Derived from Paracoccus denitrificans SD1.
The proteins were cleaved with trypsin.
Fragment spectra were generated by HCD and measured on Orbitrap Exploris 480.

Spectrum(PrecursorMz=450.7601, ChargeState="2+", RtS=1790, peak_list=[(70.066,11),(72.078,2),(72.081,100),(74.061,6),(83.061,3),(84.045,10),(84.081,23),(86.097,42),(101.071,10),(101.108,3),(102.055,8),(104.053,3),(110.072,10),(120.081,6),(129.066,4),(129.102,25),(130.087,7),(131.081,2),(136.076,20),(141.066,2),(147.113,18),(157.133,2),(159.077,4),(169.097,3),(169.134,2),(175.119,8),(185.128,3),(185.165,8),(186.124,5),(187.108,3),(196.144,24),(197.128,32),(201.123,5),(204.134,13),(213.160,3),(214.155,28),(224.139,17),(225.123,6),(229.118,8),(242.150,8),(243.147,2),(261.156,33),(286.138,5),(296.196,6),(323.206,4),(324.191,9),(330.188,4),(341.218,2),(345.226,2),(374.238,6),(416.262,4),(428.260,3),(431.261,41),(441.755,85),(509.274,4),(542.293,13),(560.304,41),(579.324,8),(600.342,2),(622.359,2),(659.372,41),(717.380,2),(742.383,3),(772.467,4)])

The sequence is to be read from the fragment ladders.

The precursor is at m/z 450.7601, its charge is 2+, and its neutral mass is 899.506 Da.

y ions in order from the C-terminus, measured from water plus a proton (19.018):
y1 147.113: +128.095 = K
y2 204.134: +57.021 = G
y3 261.156: +57.022 = G
y4 374.238: +113.082 = L/I
y5 431.261: +57.023 = G
y6 560.304: +129.043 = E
y7 659.372: +99.068 = V
From the final y ion to the whole peptide (MH+): 241.14 = possibly L/I + Q

The b ions, taken from the N-terminus, build up from a proton (1.007):
b2 242.150: +241.143 = possibly L/I + Q
b3 341.218: +99.068 = V

That gives (241.143 Da)VEGLGGK; these steps do not settle the rest. I and L are not distinguished.

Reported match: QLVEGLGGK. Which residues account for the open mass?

Gap 241.143 -> QL (241.143)
The peptide's calculated mass is 899.508 Da.

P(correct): 99%
Peak annotations: 72.08 immonium V, 441.76 parent-18^2, 86.10 immonium L/I, 560.30 y6, 659.37 y7, 431.26 y5, 261.16 y3, 214.16 a2, 129.10 y1-18, 84.08 immonium K-17, 147.11 y1, 224.14 b2-18, 204.13 y2, 542.29 y6-18, 84.05 immonium E-18, 101.07 a1, 324.19 b3-17, 185.17 int LV-28, 229.12 int VE, 242.15 b2, 102.06 immonium E, 130.09 y1-17, 225.12 b2-17, 374.24 y4, 286.14 int VEG, 201.12 int VE-28, 186.12 y2-18, 509.27 b5-18, 330.19 y7^2, 323.21 b3-18, 187.11 y2-17, 213.16 int LV, 101.11 immonium K, 243.15 y3-18, 622.36 b6-18, 341.22 b3